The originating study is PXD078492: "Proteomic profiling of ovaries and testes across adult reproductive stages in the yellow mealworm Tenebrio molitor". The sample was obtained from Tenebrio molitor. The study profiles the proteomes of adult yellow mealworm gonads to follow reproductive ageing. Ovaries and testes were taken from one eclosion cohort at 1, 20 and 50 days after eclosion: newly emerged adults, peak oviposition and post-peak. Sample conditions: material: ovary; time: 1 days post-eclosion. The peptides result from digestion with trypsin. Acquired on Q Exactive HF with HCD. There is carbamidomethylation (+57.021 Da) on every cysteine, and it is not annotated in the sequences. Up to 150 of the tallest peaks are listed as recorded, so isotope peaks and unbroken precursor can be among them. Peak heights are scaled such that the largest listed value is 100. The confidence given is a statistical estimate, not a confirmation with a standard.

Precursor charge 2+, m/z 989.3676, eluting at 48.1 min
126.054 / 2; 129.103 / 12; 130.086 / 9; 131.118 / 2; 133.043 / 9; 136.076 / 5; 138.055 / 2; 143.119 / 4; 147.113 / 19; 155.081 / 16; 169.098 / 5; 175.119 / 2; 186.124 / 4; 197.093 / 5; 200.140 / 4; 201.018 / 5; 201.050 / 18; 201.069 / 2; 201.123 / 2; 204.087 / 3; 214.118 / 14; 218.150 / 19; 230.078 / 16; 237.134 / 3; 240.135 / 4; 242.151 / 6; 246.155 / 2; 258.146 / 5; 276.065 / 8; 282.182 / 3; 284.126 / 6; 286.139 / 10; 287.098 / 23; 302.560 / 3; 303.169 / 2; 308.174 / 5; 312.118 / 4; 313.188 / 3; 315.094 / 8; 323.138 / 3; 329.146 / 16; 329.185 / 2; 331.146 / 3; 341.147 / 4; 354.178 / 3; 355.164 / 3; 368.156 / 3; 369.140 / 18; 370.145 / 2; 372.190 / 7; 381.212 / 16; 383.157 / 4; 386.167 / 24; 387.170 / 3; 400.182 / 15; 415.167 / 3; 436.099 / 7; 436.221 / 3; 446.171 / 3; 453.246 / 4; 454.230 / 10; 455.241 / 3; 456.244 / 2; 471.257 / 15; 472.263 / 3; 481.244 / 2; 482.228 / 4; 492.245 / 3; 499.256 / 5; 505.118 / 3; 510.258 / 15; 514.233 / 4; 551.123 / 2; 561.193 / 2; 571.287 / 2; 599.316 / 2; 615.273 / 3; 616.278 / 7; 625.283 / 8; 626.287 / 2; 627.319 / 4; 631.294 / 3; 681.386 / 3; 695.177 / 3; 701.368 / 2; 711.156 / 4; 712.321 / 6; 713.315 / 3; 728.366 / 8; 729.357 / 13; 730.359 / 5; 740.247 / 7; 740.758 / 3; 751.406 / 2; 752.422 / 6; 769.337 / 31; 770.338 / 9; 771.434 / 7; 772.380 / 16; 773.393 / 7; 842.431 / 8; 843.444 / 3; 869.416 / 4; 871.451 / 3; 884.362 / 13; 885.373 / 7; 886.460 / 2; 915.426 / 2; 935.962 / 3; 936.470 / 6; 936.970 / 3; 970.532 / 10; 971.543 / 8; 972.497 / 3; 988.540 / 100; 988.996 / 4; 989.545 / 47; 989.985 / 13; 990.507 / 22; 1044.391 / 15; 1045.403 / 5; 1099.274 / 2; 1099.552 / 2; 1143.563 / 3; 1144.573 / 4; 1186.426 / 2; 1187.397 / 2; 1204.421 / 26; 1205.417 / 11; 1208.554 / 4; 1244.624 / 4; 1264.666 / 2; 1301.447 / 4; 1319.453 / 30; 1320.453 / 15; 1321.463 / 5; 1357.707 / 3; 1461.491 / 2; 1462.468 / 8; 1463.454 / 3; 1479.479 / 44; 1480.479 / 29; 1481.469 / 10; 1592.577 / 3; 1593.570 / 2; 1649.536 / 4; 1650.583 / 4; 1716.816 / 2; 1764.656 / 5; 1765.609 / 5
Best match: VNDGICDCCDGSDEYAK
Confidence: almost certain
Molecular formula: C76H116N22O34S3 | Calculated monoisotopic mass: 1976.7186 Da | Backbone bonds with an ion: 15 of 16 | Protein: small monomeric GTPase (GEV33_004300, A0A8J6HPP0) | Residues: 77-93 | Measured neutral mass: 1976.721 Da
Ion assignments:
129.103	y(1)-H2O
130.086	y(1)-NH3
133.043	immonium C(cam)
136.076	immonium Y
147.113	y(1)
186.124	a(2)
197.093	b(2)-NH3
200.140	y(2)-H2O
201.123	y(2)-NH3
214.118	b(2)
218.150	y(2)
230.078	int(ND)
276.065	int(CD)
286.139	int(DGI)
287.098	int(NDG)
312.118	b(3)-NH3
329.146	b(3)
331.146	int(GIC)
368.156	b(4)-H2O
369.140	b(4)-NH3
370.145	b(4)-NH3 iso1
381.212	y(3)
386.167	b(4)
387.170	b(4) iso1
400.182	int(NDGI)
436.099	int(CDC)
446.171	int(DGIC)
471.257	a(5)
472.263	a(5) iso1
481.244	b(5)-H2O
482.228	b(5)-NH3
492.245	y(4)-H2O
499.256	b(5)
510.258	y(4)
551.123	int(DCCD)
625.283	y(5)
626.287	y(5) iso1
712.321	y(6)
740.247	y(12)²⁺
769.337	y(7)
770.338	y(7) iso1
884.362	y(8)
1044.391	y(9)
1045.403	y(9) iso1
1186.426	y(10)-H2O
1187.397	y(10)-NH3
1204.421	y(10)
1205.417	y(10) iso1
1301.447	y(11)-H2O
1319.453	y(11)
1320.453	y(11) iso1
1321.463	y(11) iso2
1462.468	y(12)-NH3
1479.479	y(12)
1480.479	y(12) iso1
1592.577	y(13)
1593.570	y(13) iso1